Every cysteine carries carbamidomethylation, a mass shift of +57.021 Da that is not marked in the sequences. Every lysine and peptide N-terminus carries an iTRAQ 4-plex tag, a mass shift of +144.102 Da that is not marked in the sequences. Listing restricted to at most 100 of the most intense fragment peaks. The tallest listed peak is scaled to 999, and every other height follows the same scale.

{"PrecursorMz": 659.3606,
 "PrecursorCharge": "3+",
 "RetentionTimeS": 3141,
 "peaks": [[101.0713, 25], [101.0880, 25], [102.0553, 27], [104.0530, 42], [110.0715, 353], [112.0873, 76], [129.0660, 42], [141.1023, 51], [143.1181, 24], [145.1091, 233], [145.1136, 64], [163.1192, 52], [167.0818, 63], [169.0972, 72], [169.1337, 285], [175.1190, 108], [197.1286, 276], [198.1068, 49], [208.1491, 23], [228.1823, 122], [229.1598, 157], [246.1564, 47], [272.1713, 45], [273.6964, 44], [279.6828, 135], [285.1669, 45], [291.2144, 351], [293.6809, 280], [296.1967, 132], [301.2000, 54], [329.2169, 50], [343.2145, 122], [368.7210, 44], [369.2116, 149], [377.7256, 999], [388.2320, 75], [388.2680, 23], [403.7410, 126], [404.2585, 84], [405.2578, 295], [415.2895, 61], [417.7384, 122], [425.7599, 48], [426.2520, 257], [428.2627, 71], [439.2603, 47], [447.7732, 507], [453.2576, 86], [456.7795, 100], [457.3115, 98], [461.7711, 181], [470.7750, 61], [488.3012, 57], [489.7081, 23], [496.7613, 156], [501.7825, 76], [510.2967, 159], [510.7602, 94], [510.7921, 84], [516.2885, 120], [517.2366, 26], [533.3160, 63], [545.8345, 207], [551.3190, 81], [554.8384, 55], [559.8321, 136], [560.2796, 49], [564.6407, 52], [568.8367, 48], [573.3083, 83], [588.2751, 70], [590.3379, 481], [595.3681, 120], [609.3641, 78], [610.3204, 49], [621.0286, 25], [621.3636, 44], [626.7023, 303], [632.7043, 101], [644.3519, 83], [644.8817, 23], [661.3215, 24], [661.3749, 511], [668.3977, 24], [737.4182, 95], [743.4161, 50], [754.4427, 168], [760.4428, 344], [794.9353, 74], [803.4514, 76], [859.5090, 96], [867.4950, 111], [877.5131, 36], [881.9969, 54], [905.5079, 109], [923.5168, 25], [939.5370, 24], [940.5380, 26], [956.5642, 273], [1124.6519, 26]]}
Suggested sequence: RREVS(ph)PAPVVAGQNK
Posterior probability: 99%
Next best: n/a
PTMs: phosphorylation on S5
Theoretical neutral mass: 1975.0608 Da
Mass error: -0.4 ppm
Matched intensity: 61%
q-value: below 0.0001
Source protein: Signal-induced proliferation-associated 1-like protein 3 (Sipa1l3, G3X9J0)
Taxon: Mus musculus
Neutral mass: 1975.060 Da
Residues the ladder does not order: R1-R2, P6-A7
Matched peaks:
377.7256	b5-H3PO4^2
661.3749	y5
590.3379	y4
291.2144	y1
760.4428	y6
626.7023	parent-H3PO4^3
405.2578	y2
169.1337	internal PV-CO
293.6809	b3^2
197.1286	internal PV
956.5642	y8
426.2520	b6-H3PO4^2
145.1091	cleaved tag
461.7711	b7-H3PO4^2
754.4427	b5-H3PO4
510.2967	b8-H3PO4^2
229.1598	b2^2
559.8321	b9-H3PO4^2
296.1967	internal PVV
343.2145	b4^2
516.2885	y3-NH3
457.3115	b2
859.5090	y7
737.4182	b13-H3PO4^2
510.7602	b7^2
644.3519	y5-NH3
573.3083	y4-NH3
609.3641	b10-H3PO4^2
112.0873	imm(R-NH3)
388.2320	y2-NH3
169.0972	internal PA
533.3160	y3
141.1023	internal PA-CO
743.4161	y6-NH3
285.1669	b3-NH3^2
129.0660	internal AG
102.0553	imm(E)
1124.6519	y10
940.5380	y8-NH3+i
101.0713	imm(Q)
668.3977	b4-NH3
939.5370	y8-NH3
644.8817	b11-H3PO4^2

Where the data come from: Species: Mus musculus. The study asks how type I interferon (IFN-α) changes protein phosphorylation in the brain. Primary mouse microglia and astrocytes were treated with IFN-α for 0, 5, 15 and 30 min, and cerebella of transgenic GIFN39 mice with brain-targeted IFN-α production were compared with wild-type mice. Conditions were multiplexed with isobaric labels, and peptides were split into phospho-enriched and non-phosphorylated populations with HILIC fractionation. Sample details: material: primary astrocytes; extract: singly phosphorylated peptides; fraction: 2. Proteins were cut into peptides with trypsin. Measured on Q Exactive.